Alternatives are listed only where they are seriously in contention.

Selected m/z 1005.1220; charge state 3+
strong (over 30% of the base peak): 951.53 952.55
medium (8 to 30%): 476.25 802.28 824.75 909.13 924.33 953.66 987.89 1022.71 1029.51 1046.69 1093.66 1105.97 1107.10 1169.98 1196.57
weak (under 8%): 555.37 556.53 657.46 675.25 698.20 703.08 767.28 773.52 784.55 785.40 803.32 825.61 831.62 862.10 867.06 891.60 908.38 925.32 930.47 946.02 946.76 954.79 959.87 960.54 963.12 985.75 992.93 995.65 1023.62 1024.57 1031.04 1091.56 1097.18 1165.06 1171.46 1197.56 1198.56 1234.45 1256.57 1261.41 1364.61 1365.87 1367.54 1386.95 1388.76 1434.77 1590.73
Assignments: {"476.25": "y11^2", "785.40": "b8-NH3", "802.28": "b8", "803.32": "b8+i", "824.75": "y18^2", "909.13": "y20^2", "951.53": "y11", "952.55": "y11+i", "960.54": "b19^2", "992.93": "y22^2", "1022.71": "y12 or b21-H2O^2", "1093.66": "y13", "1105.97": "y24^2", "1169.98": "y25^2", "1196.57": "b12", "1197.56": "b12+i", "1256.57": "b27^2", "1364.61": "b14", "1590.73": "b16"}
Rank 1: SEGAAEEQPEPAPAPEQ(deam)EAAAPGPAAGGEAPK with an M+1 precursor
Probability correct: 0.90
Modified residues: deamidation on Q17; Monoisotopic mass: 3011.3632 Da; Backbone bonds with an ion: 9 of 31; Source protein: Brain acid soluble protein 1 (Basp1, Q91XV3); Neutral mass: 3012.344 Da (M+1 peak)

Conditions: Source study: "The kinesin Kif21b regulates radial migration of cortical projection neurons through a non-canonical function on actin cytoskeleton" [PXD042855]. The sample comes from Mus musculus. The study examines how the kinesin Kif21b controls radial migration of cortical projection neurons, including a role on the actin cytoskeleton. Kif21b was immunoprecipitated from embryonic day 18 mouse cortex, alongside control IgG, to identify interacting proteins by LC-MS/MS. Runs fall into two acquisition batches. Conditions of this sample: material: brain cortex; time: embryonic day 18. Peptides were produced with trypsin as the protease. For these measurements the instrument was Orbitrap Exploris 480 and fragmentation was done by CID. Fragment tolerance: 0.5 m/z.